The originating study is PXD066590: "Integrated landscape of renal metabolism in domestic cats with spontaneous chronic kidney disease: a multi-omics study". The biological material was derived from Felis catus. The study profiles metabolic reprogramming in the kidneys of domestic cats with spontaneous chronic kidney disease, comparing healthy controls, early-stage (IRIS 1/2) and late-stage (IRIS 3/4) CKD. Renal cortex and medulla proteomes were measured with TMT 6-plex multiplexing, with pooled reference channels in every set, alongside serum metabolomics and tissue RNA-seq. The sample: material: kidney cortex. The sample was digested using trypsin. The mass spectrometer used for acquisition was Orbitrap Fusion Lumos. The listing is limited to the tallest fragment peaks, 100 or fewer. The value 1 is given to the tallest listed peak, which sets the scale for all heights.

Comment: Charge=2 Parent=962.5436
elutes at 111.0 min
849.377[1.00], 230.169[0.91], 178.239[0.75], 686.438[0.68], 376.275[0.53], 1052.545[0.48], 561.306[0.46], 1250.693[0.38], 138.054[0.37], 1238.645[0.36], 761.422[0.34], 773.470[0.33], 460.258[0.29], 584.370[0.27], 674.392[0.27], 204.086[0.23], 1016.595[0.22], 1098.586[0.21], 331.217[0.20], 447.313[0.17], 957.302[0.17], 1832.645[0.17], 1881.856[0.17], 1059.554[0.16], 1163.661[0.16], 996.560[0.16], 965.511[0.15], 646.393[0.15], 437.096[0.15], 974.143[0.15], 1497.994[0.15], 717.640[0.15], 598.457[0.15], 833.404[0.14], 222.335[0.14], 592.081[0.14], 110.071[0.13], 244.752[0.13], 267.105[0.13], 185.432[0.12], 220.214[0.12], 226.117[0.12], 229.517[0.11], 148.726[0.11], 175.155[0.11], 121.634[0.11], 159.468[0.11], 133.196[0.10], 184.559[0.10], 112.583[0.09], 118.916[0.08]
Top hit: [TMT6plex]-TETISFGSVSPGGVK[TMT6plex] (99%)
PTMs: a TMT 6/10/11-plex tag on the N-terminus and a TMT 6/10/11-plex tag on K15
Formula: C80[13C]8H144N18[15N]2O27
Mass error: +0.4 ppm
Bond coverage: 11 of 14
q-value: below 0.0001
Protein's organism: Felis catus
Observed mass: 1923.073 Da
Order not fixed by the main ion series: P11-V14
Interpreted peaks: y_1 (376.28), y_5 (686.44), y_6 (773.47), y_9 (1016.60), y_10 (1163.66), y_11 (1250.69), b_1 (331.22), b_2 (460.26), b_3 (561.31), b_4 (674.39), b_5 (761.42), b_7 (965.51), b_8 (1052.55), b_10 (1238.65), a_4 (646.39), cleaved tag (230.17)